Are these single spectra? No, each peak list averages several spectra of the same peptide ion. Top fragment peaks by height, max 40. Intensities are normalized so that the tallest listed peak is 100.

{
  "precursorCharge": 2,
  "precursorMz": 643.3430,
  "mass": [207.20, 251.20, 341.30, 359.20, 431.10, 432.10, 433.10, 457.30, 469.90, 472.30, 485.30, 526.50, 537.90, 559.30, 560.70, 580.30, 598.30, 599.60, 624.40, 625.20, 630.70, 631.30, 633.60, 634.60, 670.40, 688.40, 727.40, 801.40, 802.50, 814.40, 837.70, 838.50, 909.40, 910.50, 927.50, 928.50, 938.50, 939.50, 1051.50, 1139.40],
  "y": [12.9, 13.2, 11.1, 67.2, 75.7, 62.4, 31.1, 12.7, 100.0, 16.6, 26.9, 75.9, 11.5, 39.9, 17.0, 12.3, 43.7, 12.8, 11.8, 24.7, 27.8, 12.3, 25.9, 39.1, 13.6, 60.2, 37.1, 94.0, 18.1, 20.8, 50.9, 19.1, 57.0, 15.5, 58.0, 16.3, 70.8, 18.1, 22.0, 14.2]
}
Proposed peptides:
1. SFLHLESLPDK, probability 99%
Modifications: none | Theoretical neutral mass: 1284.6714 Da | Intensity explained: 64% | Backbone bonds with an ion: 7 of 10 | Source protein: Alpha-2-macroglobulin (A2m, P06238) | Position in protein: 460-470 | Residues whose order the peaks leave open: S1-F2, P9-K11
Peak identities: a2 207.20 | y3 359.20 | a4 457.30 | y8^2 469.90 | y4 472.30 | b4 485.30 | y9^2 526.50 | y5 559.30 | b5-H2O 580.30 | b5 598.30 | p-H2O^2 634.60 | y6-H2O 670.40 | y6 688.40 | b6 727.40 | y7 801.40 | y7 13C 802.50 | b7 814.40 | b8 927.50 | b8 13C 928.50 | y8 938.50 | y8 13C 939.50 | y9 1051.50

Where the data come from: The specimen is from Rattus norvegicus. Fragmentation type: CID. Fragment tolerance: 0.5 m/z.